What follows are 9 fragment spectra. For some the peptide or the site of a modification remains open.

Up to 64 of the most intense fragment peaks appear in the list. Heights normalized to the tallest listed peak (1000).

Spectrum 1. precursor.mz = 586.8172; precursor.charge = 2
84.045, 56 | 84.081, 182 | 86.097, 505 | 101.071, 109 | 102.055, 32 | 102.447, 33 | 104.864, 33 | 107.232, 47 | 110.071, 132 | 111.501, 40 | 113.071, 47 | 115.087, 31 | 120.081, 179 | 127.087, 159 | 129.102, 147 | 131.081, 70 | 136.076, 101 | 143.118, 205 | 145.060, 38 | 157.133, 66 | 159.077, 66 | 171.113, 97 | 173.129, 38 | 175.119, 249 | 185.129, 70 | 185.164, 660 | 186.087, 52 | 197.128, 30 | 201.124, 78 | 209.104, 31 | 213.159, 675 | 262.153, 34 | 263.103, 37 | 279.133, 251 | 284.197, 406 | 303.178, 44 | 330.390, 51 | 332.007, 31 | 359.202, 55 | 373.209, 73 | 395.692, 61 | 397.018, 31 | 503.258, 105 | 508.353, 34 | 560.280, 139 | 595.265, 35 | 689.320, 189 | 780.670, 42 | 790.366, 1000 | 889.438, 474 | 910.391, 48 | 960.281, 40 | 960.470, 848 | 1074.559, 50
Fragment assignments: 175.119 is y1; 303.178 is y2; 560.280 is y4; 689.320 is y5; 790.366 is y6; 395.692 is y6(2+); 889.438 is y7; 960.470 is y8; 213.159 is b2; 284.197 is b3; 185.164 is a2; 143.118 is AV-28 internal; 157.133 is LA-28 internal; 171.113 is AV internal; 173.129 is VT-28 internal; 185.129 is LA internal; 201.124 is VT internal; 84.045 is imm. E-18; 86.097 is imm. L/I; 101.071 is imm. Q; 102.055 is imm. E
Top candidate: VLAVTEAE(+57.02)QR
Posterior probability: 55%
Next best: VLAVTE(+57.02)AEQR [20%]
Too few site-determining ions to place the modification firmly.

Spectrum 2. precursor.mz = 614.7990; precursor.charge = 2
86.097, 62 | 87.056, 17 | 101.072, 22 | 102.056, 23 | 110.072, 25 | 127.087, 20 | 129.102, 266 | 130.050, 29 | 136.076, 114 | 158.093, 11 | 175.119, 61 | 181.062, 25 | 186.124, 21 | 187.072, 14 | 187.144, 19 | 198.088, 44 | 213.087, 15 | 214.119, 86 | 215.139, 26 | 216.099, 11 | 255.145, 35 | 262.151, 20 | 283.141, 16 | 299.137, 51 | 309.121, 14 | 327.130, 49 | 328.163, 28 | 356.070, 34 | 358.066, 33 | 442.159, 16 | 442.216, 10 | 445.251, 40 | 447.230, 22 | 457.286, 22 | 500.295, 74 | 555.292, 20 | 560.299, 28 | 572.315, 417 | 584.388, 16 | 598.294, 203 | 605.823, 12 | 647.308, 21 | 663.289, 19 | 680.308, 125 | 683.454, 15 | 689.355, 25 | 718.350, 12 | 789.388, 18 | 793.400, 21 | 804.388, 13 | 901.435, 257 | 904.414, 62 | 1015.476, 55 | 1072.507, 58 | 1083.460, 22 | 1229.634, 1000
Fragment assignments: 175.119 is y1; 447.230 is y4; 689.355 is y6; 804.388 is y7; 901.435 is y8; 1015.476 is y9; 1072.507 is y10; 214.119 is b2; 328.163 is b3; 158.093 is y1-17; 442.216 is y8-18(2+); 129.102 is a1; 186.124 is a2; 327.130 is NPD internal; 86.097 is imm. L/I; 87.056 is imm. N; 102.056 is imm. E
Top candidate: (+57.02)-VGNPDELASNR
Posterior probability: 85%
Mass error: -0.8 ppm; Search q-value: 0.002

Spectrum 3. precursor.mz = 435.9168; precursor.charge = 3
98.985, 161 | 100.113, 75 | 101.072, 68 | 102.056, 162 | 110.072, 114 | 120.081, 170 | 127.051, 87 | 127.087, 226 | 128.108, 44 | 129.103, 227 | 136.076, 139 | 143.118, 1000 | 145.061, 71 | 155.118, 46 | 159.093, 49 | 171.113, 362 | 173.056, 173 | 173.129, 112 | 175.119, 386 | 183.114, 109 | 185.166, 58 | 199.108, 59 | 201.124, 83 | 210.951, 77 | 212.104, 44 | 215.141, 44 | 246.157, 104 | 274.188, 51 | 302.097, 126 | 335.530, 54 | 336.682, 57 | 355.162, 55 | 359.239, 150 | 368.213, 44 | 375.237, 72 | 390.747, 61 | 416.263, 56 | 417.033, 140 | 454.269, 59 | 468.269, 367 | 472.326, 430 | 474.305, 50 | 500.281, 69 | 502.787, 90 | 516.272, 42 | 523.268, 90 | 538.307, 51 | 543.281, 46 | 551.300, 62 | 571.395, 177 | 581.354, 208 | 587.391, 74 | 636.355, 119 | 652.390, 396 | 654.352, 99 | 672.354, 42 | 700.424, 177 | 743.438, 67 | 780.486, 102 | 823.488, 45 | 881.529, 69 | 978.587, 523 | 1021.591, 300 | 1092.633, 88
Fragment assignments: -
Top candidate: no peptide assigned

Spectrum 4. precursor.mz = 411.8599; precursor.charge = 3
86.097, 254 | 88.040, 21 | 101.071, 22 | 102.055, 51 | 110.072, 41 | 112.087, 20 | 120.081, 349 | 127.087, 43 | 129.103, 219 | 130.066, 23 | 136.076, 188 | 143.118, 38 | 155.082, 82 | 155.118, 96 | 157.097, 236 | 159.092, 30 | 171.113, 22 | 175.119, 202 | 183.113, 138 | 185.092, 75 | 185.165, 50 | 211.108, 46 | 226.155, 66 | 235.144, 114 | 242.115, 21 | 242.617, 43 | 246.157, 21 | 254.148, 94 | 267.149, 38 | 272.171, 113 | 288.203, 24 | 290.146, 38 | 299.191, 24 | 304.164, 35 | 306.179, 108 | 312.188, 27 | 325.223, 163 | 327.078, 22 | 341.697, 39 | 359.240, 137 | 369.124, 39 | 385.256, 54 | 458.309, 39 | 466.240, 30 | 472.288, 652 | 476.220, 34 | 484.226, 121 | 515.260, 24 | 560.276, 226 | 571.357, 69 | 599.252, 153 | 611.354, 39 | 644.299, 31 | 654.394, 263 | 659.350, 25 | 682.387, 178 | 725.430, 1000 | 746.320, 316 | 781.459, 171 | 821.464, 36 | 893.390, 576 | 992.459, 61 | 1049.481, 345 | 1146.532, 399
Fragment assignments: 175.119 is y1; 290.146 is y2; 484.226 is y3; 242.617 is y3(2+); 599.252 is y4; 746.320 is y5; 893.390 is y6; 992.459 is y7; 1049.481 is y8; 1146.532 is y9; 185.092 is b2; 242.115 is b3; 157.097 is a2; 254.148 is PGV internal; 304.164 is GVF internal; 88.040 is imm. D; 110.072 is imm. H; 112.087 is imm. R-17; 120.081 is imm. F
Top candidate: SPGVFFDH(+57.02)DR
Posterior probability: 75%

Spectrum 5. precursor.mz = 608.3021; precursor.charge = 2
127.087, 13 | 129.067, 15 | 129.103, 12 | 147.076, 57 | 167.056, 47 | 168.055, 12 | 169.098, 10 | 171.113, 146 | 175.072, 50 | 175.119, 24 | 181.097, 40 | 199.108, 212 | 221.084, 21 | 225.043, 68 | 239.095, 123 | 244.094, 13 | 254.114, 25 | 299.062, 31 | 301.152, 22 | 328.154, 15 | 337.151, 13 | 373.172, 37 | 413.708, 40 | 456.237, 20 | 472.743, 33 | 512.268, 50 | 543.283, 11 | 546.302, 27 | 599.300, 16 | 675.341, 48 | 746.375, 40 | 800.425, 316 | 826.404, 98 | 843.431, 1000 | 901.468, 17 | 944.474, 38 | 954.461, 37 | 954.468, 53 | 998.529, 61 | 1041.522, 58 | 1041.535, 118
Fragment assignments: 175.119 is y1; 546.302 is y4; 675.341 is y5; 746.375 is y6; 843.431 is y7; 944.474 is y8; 472.743 is y8(2+); 1041.535 is y9; 175.072 is b2; 373.172 is b4; 826.404 is y7-17; 413.708 is y7-17(2+); 512.268 is y9-18(2+); 254.114 is b3-18; 147.076 is a2; 599.300 is precursor-18(2+); 169.098 is PA internal; 171.113 is PT-28 internal; 181.097 is PT-18 internal; 199.108 is PT internal; 301.152 is K(+43.01)E internal
Top candidate: SSPTPAEAK(+43.01)ER
Posterior probability: 85%
Mass error: +0.4 ppm; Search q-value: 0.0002; Protein match: DNA gyrase subunit A (gyrA, P48372)

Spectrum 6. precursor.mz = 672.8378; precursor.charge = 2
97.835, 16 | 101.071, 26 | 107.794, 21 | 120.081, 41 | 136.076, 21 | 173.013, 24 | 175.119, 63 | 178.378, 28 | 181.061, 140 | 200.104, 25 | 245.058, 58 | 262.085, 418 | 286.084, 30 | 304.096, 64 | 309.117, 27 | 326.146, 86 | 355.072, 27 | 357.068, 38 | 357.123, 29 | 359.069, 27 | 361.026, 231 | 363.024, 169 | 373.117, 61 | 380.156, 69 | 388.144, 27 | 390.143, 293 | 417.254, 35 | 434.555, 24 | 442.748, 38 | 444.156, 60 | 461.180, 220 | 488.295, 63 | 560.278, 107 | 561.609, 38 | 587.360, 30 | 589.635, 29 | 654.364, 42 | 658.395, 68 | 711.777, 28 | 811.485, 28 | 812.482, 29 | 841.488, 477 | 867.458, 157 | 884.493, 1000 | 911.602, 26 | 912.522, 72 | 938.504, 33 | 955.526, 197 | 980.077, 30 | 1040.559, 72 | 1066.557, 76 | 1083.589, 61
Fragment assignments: 175.119 is y1; 417.254 is y3; 488.295 is y4; 587.360 is y5; 658.395 is y6; 884.493 is y8; 442.748 is y8(2+); 955.526 is y9; 1083.589 is y10; 262.085 is b2; 390.143 is b3; 461.180 is b4; 867.458 is y8-17; 938.504 is y9-17; 1066.557 is y10-17; 245.058 is b2-17; 326.146 is b3-64; 373.117 is b3-17; 444.156 is b4-17; 200.104 is QA internal; 101.071 is imm. Q
Top candidate: NM(+15.99)QAPEAVAAK(+43.01)R
Posterior probability: 90%
Mass error: -0.4 ppm; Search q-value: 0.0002; Protein match: Small ribosomal subunit protein uS5 (rpsE, Q9HWF2)

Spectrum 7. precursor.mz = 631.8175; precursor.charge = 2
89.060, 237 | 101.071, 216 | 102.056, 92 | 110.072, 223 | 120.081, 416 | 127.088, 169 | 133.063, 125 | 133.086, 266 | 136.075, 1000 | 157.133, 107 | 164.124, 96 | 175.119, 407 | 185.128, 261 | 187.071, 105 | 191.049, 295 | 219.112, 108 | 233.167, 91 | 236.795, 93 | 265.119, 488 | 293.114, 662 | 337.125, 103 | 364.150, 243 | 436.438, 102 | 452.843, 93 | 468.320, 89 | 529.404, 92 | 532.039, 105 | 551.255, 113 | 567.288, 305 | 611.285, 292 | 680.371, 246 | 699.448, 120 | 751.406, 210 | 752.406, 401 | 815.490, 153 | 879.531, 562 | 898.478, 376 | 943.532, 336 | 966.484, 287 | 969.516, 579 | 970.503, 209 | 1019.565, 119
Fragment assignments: 175.119 is y1; 567.288 is y5; 680.371 is y6; 751.406 is y7; 898.478 is y8; 969.516 is y9; 293.114 is b2; 364.150 is b3; 265.119 is a2; 157.133 is AL-28 internal; 185.128 is AL internal; 219.112 is AF internal; 102.056 is imm. E; 120.081 is imm. F; 136.075 is imm. Y; 752.406 is y7+i
Top candidate: YEAFALTGFSR picked at isotope +1
Posterior probability: 99%
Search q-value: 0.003; Protein match: 1-deoxy-D-xylulose 5-phosphate reductoisomerase (dxr, Q9KGU6)

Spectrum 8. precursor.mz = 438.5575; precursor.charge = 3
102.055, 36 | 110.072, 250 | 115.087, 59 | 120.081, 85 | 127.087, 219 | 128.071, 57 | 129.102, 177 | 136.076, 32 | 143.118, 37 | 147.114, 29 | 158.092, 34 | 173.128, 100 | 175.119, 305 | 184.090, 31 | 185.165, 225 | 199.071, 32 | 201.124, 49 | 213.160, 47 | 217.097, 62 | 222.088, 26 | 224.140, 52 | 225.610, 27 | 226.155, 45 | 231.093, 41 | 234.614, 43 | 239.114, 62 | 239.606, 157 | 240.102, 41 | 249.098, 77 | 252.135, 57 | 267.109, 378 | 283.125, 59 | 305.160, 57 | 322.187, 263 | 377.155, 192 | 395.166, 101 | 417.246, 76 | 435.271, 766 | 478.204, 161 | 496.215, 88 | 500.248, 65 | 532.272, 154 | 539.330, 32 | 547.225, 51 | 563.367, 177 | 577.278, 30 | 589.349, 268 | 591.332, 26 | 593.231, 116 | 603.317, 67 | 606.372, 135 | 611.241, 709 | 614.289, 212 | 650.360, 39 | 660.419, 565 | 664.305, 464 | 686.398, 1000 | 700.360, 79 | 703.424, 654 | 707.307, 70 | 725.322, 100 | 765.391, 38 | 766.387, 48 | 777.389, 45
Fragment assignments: 175.119 is y1; 322.187 is y2; 435.271 is y3; 606.372 is y4; 703.424 is y5; 267.109 is b2; 395.166 is b3; 496.215 is b4; 611.241 is b5; 158.092 is y1-17; 305.160 is y2-17; 589.349 is y4-17; 686.398 is y5-17; 249.098 is b2-18; 377.155 is b3-18; 478.204 is b4-18; 239.606 is b4-18(2+); 593.231 is b5-18; 239.114 is a2; 102.055 is imm. E; 110.072 is imm. H; 120.081 is imm. F
Top candidate: HEQTDPK(+43.01)IFR
Posterior probability: 90%
Mass error: -1.3 ppm; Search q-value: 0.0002

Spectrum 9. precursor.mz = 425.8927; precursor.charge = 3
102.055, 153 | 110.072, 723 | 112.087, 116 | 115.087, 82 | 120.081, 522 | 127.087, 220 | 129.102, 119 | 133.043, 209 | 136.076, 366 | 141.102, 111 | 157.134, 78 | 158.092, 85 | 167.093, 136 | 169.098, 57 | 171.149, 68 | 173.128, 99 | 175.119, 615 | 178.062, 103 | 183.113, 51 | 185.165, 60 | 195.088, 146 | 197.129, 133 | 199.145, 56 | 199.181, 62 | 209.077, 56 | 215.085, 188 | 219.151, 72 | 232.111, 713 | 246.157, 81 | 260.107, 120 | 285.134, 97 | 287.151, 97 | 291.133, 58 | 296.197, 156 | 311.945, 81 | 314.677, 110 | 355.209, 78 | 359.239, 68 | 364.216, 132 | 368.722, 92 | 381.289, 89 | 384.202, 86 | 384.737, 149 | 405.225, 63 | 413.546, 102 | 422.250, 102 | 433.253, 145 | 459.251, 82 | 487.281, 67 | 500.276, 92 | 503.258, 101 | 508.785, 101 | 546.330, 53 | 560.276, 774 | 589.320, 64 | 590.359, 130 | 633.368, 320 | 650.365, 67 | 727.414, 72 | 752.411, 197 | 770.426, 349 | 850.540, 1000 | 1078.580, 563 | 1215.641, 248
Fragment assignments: 175.119 is y1; 433.253 is y3; 546.330 is y4; 633.368 is y5; 770.426 is y6; 459.251 is y7(2+); 508.785 is y8(2+); 260.107 is b2; 158.092 is y1-17; 752.411 is y6-18; 500.276 is y8-17(2+); 133.043 is a1; 232.111 is a2; 384.202 is VFH internal; 110.072 is imm. H; 112.087 is imm. R-17; 120.081 is imm. F
Top candidate: C(+57.02)VVFHSLSK(+43.01)R
Posterior probability: 90%
Mass error: +0.7 ppm; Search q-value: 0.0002

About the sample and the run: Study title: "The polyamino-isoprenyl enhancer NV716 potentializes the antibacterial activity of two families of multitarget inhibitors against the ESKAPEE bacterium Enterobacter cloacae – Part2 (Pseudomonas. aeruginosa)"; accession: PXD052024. Sampled organism(s): Pseudomonas aeruginosa BWHPSA046. The protease here was trypsin. Instrument used: Q Exactive Plus. Where isotope peaks gave a fragment's charge, it was converted to its singly charged m/z.